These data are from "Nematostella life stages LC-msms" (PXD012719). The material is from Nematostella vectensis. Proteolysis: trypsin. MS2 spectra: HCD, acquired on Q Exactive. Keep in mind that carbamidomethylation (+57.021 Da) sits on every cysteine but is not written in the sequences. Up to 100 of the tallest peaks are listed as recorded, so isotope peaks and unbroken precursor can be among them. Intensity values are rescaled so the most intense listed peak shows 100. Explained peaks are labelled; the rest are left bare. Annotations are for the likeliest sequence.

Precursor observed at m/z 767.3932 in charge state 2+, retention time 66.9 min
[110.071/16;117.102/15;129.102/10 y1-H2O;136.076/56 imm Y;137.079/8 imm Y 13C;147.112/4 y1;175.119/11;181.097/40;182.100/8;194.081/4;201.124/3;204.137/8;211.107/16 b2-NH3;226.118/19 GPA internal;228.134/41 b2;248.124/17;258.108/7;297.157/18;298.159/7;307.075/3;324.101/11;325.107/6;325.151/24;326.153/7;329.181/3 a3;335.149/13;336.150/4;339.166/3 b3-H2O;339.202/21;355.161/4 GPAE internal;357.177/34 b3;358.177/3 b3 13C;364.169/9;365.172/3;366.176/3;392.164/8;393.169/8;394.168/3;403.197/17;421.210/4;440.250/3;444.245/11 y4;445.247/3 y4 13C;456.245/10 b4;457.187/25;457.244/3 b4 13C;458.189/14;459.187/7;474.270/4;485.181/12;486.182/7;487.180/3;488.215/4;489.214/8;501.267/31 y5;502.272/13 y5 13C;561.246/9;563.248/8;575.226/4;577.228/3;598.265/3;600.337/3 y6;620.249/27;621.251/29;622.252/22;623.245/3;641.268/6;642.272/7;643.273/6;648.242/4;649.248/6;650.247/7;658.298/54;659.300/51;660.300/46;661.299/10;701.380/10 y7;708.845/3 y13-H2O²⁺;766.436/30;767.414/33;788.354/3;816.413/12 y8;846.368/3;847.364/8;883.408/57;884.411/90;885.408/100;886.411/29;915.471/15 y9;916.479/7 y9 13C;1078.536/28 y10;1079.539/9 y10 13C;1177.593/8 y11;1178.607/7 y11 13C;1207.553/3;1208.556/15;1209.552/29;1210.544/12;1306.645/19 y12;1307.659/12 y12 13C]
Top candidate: VQEVYVDTVGPAEK
Confidence: 99%
Next best: none found
Mods: none | Elemental formula: C68H108N16O24 | Theoretical neutral mass: 1532.7722 Da | Error: -0.3 ppm | Bond coverage: 10 of 13 | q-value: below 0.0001 | Protein's organism: Nematostella vectensis